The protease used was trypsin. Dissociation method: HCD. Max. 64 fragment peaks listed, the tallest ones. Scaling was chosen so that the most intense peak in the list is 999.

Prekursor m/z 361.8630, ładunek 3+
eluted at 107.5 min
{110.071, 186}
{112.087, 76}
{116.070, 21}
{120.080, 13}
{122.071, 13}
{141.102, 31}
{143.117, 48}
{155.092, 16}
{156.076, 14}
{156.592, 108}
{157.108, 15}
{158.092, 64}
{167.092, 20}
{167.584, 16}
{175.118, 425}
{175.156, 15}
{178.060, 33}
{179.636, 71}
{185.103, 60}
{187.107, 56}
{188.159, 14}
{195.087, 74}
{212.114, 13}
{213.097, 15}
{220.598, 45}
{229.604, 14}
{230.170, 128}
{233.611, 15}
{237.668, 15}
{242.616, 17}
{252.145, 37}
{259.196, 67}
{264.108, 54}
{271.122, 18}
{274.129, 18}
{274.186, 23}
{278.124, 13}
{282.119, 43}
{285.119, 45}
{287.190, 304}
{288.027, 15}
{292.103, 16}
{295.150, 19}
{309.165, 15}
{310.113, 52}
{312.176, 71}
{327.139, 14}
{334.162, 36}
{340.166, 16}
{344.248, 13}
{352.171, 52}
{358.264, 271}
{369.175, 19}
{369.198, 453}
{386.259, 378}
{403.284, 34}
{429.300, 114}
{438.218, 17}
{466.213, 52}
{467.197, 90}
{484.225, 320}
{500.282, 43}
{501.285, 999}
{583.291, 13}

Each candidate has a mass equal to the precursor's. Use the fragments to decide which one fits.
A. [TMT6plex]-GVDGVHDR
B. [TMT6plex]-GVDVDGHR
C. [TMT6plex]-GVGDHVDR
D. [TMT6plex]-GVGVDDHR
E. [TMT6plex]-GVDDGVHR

B.

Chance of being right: 99%
Assignments: immonium H = 110.071, immonium R-NH3 = 112.087, y2^2 = 156.592, y1-H2O = 157.108, y1-NH3 = 158.092, GH-CO internal = 167.092, y1 = 175.118, y3^2 = 185.103, GH internal = 195.087, cleaved tag = 230.170, y4-H2O^2 = 233.611, y4^2 = 242.616, a1 = 259.196, b1 = 287.190, y2-NH3 = 295.150, DGH internal = 310.113, y2 = 312.176, y3-NH3 = 352.171, a2 = 358.264, y3 = 369.198, b2 = 386.259, y4-H2O = 466.213, y4-NH3 = 467.197, y4 = 484.225, b3 = 501.285, y5 = 583.291